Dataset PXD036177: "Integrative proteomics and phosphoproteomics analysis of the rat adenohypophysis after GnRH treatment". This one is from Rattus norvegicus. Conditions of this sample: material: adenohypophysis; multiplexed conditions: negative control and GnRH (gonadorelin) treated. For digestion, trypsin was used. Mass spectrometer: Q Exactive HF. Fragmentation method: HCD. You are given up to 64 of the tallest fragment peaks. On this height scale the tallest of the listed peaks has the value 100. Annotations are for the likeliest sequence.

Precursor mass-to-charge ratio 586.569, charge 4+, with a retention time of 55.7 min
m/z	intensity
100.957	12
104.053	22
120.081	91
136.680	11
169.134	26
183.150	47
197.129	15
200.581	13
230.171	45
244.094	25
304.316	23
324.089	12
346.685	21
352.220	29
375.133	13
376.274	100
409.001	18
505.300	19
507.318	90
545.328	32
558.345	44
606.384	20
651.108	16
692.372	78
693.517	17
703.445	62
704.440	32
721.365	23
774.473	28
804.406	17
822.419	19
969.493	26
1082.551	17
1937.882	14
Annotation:
| m/z | ion |
|---|---|
| 376.274 | y1 |
| 507.318 | y2 |
| 606.384 | y3 |
| 703.445 | y4 |
| 352.220 | y4(2+) |
| 774.473 | y5 |
| 505.300 | b3 |
| 721.365 | b5 |
| 822.419 | b6 |
| 969.493 | b7 |
| 1082.551 | b8 |
| 804.406 | b6-H2O |
| 169.134 | int PV-CO |
| 197.129 | int PV |
| 244.094 | int NE |
| 375.133 | int NEM |
| 104.053 | immonium M |
| 120.081 | immonium F |
| 230.171 | whole tag |
Likeliest peptide: (+229.16)-AGFSETFLNEMIAPVMK(+229.16)
Confidence in the match: 0.99
Other possibilities: none
PTMs: a TMT 6/10/11-plex tag on the N-terminus and a TMT 6/10/11-plex tag on K17
Elemental formula: C101[13C]8H173N21[15N]2O29S2
Backbone bonds with an ion: 10 of 16
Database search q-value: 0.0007
Protein match: Prenylcysteine oxidase 1 (Pcyox1, Q99ML5)
Taxon: Rattus norvegicus
Residues whose order the peaks leave open: A1-F3, S4-E5, N9-I12